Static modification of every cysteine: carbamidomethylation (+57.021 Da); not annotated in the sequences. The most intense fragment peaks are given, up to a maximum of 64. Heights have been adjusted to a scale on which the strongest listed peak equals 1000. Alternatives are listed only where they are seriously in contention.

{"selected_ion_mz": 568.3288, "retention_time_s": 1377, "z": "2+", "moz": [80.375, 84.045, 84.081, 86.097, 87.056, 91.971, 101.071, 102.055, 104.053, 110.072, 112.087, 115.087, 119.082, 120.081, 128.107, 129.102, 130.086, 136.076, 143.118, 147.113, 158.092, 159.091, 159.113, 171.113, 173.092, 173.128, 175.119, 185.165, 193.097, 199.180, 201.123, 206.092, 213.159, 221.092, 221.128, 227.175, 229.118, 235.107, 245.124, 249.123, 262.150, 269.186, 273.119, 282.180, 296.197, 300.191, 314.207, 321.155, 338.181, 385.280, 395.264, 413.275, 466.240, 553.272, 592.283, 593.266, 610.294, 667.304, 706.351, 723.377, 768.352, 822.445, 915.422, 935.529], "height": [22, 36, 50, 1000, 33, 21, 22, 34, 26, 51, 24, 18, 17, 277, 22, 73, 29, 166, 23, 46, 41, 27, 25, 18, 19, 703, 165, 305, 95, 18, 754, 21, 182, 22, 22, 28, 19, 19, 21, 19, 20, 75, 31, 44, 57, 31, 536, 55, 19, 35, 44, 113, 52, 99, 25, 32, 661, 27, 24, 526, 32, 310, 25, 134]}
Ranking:
1. SIIVLGSGAYR [99%]
Chemical formula: C51H86N14O15
Calculated mass: 1134.6397 Da
Matched intensity: 82%
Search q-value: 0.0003
Precursor neutral mass: 1134.643 Da
Fragment ions: 175.119 y1+, 338.181 y2+, 466.240 y4+, 553.272 y5+, 610.294 y6+, 723.377 y7+, 822.445 y8+, 935.529 y9+, 201.123 b2+, 314.207 b3+, 413.275 b4+, 158.092 y1-NH3+, 321.155 y2-NH3+, 592.283 y6-H2O+, 593.266 y6-NH3+, 706.351 y7-NH3+, 296.197 b3-H2O+, 395.264 b4-H2O+, 173.128 a2+, 385.280 a4+, 143.118 internal LG-CO, 171.113 internal LG, 185.165 internal IV-CO, 199.180 internal II-CO, 213.159 internal IV, 227.175 internal II, 235.107 internal AY, 273.119 internal GSGA, 86.097 imm. L/I, 112.087 imm. R-NH3, 136.076 imm. Y

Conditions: Enzyme: trypsin. Which instrument and fragmentation? Q Exactive and HCD.